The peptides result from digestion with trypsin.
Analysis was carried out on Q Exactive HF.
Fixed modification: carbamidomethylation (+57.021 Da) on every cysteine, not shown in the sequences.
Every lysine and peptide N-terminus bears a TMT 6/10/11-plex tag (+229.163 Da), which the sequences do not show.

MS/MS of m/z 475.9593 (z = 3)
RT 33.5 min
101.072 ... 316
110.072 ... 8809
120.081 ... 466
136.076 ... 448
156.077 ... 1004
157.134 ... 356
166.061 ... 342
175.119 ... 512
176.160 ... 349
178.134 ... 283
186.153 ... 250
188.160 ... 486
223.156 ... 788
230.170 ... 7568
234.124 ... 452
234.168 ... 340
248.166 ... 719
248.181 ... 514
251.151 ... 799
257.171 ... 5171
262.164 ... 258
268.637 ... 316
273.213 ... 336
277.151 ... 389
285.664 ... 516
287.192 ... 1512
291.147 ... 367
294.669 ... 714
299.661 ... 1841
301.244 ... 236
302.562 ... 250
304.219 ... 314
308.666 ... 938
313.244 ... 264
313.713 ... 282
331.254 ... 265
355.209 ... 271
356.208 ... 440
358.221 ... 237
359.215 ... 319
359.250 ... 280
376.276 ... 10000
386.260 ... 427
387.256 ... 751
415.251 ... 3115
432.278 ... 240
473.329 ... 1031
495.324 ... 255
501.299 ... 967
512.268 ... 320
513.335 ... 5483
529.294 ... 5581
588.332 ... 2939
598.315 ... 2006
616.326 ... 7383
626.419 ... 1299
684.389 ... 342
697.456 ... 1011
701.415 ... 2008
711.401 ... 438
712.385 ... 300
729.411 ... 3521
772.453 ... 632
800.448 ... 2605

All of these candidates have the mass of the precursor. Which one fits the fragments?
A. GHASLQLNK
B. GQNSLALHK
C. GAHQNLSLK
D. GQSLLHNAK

The answer is B. Matching the b and y ions to the spectrum gives 2 for A, 12 for B, 2 for C and 3 for D.

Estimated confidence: 99%
Assignments: y1 = 376.276, immonium H = 110.072, intact tag = 230.170, b4 = 616.326, b3 = 529.294, y2 = 513.335, y2 2+ = 257.171, b5 = 729.411, b2 = 415.251, a4 = 588.332, b6 = 800.448, a5 = 701.415, b4-H2O = 598.315, b1 = 287.192, y3 = 626.419, y4 = 697.456, a3 = 501.299, internal-LH = 251.151, internal-LH-CO = 223.156, a2 = 387.256, a6 = 772.453, b5-H2O = 711.401, b3-NH3 = 512.268, immonium Q = 101.072, b5-NH3 = 712.385, y3 2+ = 313.713, y1-NH3 = 359.250, y2-H2O = 495.324